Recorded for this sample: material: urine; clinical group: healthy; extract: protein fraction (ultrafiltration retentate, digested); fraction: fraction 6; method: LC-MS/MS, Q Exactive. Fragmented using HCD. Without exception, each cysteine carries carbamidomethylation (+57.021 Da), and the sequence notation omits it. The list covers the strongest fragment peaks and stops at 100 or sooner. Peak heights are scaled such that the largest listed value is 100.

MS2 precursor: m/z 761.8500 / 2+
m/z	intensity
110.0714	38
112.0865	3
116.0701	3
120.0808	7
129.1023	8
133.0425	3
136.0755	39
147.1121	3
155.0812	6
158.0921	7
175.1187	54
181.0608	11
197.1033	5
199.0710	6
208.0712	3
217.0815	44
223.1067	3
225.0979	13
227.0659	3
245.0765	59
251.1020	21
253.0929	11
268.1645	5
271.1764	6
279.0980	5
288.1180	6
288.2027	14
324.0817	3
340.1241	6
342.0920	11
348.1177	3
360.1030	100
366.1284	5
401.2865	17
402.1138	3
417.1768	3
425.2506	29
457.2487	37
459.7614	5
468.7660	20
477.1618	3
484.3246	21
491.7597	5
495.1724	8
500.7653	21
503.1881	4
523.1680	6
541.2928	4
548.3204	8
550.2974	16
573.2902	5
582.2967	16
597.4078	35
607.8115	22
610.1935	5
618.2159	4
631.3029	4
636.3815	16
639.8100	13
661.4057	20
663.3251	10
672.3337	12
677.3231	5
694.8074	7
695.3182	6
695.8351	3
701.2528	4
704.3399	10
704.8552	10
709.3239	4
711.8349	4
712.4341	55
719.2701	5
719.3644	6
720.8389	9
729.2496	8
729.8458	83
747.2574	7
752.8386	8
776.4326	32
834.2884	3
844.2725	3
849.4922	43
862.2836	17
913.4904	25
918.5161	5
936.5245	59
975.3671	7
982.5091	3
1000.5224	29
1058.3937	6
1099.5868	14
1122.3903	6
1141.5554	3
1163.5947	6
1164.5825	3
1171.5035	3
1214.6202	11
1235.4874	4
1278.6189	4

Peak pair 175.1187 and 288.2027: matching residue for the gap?
That is a gap of 113.0840, so it matches leucine or isoleucine (L/I) (residue mass 113.0841).

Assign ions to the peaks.
175.1187 [y(1)] | 288.2027 [y(2)] | 401.2865 [y(3)] | 548.3204 [y(4)] | 661.4057 [y(5)] | 776.4326 [y(6)] | 913.4904 [y(7)] | 457.2487 [y(7)^2] | 1000.5224 [y(8)] | 500.7653 [y(8)^2] | 1163.5947 [y(9)] | 582.2967 [y(9)^2] | 1278.6189 [y(10)] | 639.8100 [y(10)^2] | 245.0765 [b(2)] | 360.1030 [b(3)] | 523.1680 [b(4)] | 610.1935 [b(5)] | 747.2574 [b(6)] | 862.2836 [b(7)] | 975.3671 [b(8)] | 1235.4874 [b(10)] | 158.0921 [y(1)-NH3] | 271.1764 [y(2)-NH3] | 484.3246 [y(4)-CH4SO] | 597.4078 [y(5)-CH4SO] | 712.4341 [y(6)-CH4SO] | 849.4922 [y(7)-CH4SO] | 425.2506 [y(7)-CH4SO^2] | 936.5245 [y(8)-CH4SO] | 982.5091 [y(8)-H2O] | 468.7660 [y(8)-CH4SO^2] | 491.7597 [y(8)-H2O^2] | 1099.5868 [y(9)-CH4SO] | 550.2974 [y(9)-CH4SO^2] | 573.2902 [y(9)-H2O^2] | 1214.6202 [y(10)-CH4SO] | 607.8115 [y(10)-CH4SO^2] | 631.3029 [y(10)-NH3^2] | 227.0659 [b(2)-H2O] | 342.0920 [b(3)-H2O] | 729.2496 [b(6)-H2O] | 844.2725 [b(7)-H2O] | 217.0815 [a(2)] | 495.1724 [a(4)] | 834.2884 [a(7)] | 729.8458 [p-CH4SO^2] | 752.8386 [p-H2O^2] | 197.1033 [int(SH-CO)] | 223.1067 [int(YS-CO)] | 225.0979 [int(SH)] | 251.1020 [int(YS)] | 253.0929 [int(HD)] | 279.0980 [int(DY)] | 340.1241 [int(SHD)] | 348.1177 [int(DYS-H2O)] | 366.1284 [int(DYS)] | 503.1881 [int(DYSH)] | 110.0714 [immonium H] | 112.0865 [immonium R-NH3] | 136.0755 [immonium Y]

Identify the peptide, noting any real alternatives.
DEDYSHDLM[Oxidation]LLR (prob. 0.99)